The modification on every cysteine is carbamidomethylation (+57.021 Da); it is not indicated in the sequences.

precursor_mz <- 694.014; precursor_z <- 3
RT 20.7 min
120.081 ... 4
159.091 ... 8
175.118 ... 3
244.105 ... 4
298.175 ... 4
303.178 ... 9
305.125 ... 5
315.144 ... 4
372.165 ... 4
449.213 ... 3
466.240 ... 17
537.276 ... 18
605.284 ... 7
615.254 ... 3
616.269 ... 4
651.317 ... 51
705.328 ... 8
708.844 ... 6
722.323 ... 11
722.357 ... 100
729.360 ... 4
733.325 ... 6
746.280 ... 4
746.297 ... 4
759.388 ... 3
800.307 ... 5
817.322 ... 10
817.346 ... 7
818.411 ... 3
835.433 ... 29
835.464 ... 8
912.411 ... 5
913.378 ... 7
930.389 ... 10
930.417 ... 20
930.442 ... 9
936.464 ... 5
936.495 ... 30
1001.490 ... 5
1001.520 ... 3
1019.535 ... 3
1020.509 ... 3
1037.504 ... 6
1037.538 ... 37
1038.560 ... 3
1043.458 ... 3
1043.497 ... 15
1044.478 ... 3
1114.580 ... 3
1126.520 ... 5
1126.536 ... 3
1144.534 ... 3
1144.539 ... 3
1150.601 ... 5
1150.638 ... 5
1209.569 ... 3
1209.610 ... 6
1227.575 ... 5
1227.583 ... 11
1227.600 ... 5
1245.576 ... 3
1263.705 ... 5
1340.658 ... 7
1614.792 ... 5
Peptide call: AGWGENMALITTLANAYGAR [99%]
Formula: C91H142N26O28S; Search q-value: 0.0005; Neutral mass: 2079.020 Da
Peak identities: 159.091 (immonium W) | 175.118 (y1) | 303.178 (y3) | 315.144 (b3) | 372.165 (b4) | 449.213 (y4-NH3) | 466.240 (y4) | 537.276 (y5) | 615.254 (b6) | 651.317 (y6) | 705.328 (y7-NH3) | 722.357 (y7) | 746.297 (b7) | 800.307 (b8-NH3) | 817.322 (b8) | 818.411 (y8-NH3) | 835.433 (y8) | 912.411 (b9-H2O) | 913.378 (b9-NH3) | 930.417 (b9) | 936.495 (y9) | 1019.535 (y10-H2O) | 1020.509 (y10-NH3) | 1037.538 (y10) | 1043.497 (b10) | 1126.536 (b11-H2O) | 1144.539 (b11) | 1150.638 (y11) | 1227.583 (b12-H2O) | 1245.576 (b12) | 1263.705 (y12) | 1340.658 (b13-H2O) | 1614.792 (b16)

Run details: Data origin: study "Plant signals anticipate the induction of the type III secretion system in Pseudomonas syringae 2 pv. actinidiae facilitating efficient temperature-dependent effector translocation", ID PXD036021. The sample was prepared from Pseudomonas syringae. Secretome of Pseudomonas syringae pv. actinidiae biovar 3 was compared after 24 h in hrp-inducing minimal medium with or without kiwifruit or tomato leaf extract. The study asks how plant signals and temperature affect type III secretion and protein secretion. Culture supernatants concentrated (3 kDa), acetone precipitated, solubilized in urea/thiourea/CHAPS, trypsin digested; micro-LC C18, TripleTOF 5600+, DDA and DIA (SWATH) label-free. Experimental condition: material: culture supernatant (secretome); medium: hrp-inducing minimal medium (HIM). Protease: trypsin. The instrument in this experiment was TripleTOF 5600.